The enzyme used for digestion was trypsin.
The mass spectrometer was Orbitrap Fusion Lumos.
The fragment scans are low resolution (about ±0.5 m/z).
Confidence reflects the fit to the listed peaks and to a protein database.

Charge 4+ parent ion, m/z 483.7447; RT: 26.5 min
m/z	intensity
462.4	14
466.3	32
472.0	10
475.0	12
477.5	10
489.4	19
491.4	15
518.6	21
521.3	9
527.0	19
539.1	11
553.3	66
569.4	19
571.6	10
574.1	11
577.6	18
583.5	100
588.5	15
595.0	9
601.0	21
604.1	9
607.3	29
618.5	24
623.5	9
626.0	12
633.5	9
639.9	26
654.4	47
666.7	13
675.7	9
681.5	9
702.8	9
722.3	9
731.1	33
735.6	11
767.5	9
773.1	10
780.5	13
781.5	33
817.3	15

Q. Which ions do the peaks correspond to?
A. 466.3 = y3, 553.3 = y4, 654.4 = y5, 767.5 = y6, 731.1 = y12++, 781.5 = y13++, 817.3 = y14++, 639.9 = b12++, 583.5 = b11++ or y15+++

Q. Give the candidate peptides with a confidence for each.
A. LADATGHRVDELTSQYR (prob. 0.99)